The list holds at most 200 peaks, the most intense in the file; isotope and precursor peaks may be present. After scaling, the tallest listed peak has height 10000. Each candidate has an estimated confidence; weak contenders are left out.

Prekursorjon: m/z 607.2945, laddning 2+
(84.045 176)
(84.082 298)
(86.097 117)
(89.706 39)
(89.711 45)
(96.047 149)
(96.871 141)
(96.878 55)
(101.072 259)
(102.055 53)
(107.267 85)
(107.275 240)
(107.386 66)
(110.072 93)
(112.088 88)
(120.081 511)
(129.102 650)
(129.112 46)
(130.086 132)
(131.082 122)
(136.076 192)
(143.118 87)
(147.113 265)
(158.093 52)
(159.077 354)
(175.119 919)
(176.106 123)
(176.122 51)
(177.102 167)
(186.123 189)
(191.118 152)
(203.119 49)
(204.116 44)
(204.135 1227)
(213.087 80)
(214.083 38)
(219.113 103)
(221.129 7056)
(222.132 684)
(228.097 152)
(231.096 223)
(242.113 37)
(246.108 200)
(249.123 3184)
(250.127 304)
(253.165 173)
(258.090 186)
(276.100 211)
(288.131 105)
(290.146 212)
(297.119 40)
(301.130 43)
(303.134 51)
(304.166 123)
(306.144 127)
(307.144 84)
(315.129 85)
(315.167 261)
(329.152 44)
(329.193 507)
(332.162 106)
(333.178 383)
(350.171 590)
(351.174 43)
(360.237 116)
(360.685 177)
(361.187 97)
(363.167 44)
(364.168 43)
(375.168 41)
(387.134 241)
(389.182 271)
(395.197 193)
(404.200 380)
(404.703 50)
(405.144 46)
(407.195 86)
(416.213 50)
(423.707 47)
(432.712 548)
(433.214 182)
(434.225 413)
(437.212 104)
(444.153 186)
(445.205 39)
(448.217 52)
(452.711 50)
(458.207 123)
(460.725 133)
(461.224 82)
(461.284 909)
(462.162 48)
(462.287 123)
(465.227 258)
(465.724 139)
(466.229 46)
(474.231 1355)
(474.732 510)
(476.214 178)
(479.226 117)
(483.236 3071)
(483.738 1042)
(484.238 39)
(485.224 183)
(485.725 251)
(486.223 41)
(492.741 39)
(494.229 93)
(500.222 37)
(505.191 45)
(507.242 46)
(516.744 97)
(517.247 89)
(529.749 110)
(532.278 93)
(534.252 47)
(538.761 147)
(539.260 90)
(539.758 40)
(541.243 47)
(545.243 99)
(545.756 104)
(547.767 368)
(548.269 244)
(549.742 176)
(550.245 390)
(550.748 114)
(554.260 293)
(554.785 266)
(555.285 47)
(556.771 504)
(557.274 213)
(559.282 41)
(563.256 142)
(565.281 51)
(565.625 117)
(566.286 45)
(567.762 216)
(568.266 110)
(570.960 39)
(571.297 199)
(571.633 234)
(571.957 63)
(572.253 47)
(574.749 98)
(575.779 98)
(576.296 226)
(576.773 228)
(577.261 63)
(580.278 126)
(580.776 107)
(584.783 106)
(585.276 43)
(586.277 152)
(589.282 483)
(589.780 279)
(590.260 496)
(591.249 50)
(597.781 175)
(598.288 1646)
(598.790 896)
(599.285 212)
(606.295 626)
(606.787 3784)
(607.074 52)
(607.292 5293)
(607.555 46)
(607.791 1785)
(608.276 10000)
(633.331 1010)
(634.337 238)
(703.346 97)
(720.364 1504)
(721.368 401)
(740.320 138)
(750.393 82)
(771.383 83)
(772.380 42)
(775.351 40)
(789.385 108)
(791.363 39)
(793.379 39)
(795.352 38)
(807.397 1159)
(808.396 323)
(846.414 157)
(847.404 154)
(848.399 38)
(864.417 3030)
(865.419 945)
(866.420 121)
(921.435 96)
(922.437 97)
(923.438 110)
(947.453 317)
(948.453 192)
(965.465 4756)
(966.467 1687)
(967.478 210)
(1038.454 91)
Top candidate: TFTGSSGDTK(+57.02)R - 0.90
PTMs: carbamidomethylation on K10 | Chemical formula: C49H80N16O20 | Bonds covered: 9 of 10 | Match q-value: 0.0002 | Residues whose order the peaks leave open: G7-D8
Explained peaks:
- imm R-NH3, 112.088
- imm F, 120.081
- int TG-CO, 131.082
- y1-NH3, 158.093
- int TG, 159.077
- y1, 175.119
- y1 isotope, 176.122
- a2, 221.129
- a2 isotope, 222.132
- int TGS-H2O, 228.097
- int TGS, 246.108
- b2, 249.123
- b2 isotope, 250.127
- int FTG, 306.144
- b3-H2O, 332.162
- b3, 350.171
- b3 isotope, 351.174
- y2, 360.237
- y6²⁺, 360.685
- y6²⁺ isotope, 361.187
- b4-H2O, 389.182
- y7-H2O²⁺, 395.197
- y7²⁺, 404.200
- y7²⁺ isotope, 404.703
- b4, 407.195
- y8-H2O²⁺, 423.707
- y8²⁺, 432.712
- y8²⁺ isotope, 433.214
- y3, 461.284
- y3 isotope, 462.287
- a5, 466.229
- y9-H2O²⁺, 474.231
- y9-H2O²⁺ isotope, 474.732
- b5-H2O, 476.214
- y9²⁺, 483.236
- y9²⁺ isotope, 483.738
- y9²⁺ 2nd isotope, 484.238
- b5, 494.229
- y10-H2O²⁺, 547.767
- y10-H2O²⁺ isotope, 548.269
- y10²⁺, 556.771
- y10²⁺ isotope, 557.274
- y4-NH3, 559.282
- precursor-H2O²⁺, 598.288
- precursor-H2O²⁺ isotope, 598.790
- precursor²⁺, 607.292
- precursor²⁺ isotope, 607.791
- y5, 633.331
- y5 isotope, 634.337
- y6, 720.364
- y6 isotope, 721.368
- y7-H2O, 789.385
- y7, 807.397
- y7 isotope, 808.396
- y8-H2O, 846.414
- y8, 864.417
- y8 isotope, 865.419
- y8 2nd isotope, 866.420
- y9-H2O, 947.453
- y9-H2O isotope, 948.453
- y9, 965.465
- y9 isotope, 966.467
- y9 2nd isotope, 967.478

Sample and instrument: Experimental condition: organism: Synechococcus; treatment: cyanophage infection. The digesting enzyme was trypsin. Instrument used: Q Exactive. Fragmentation used: HCD.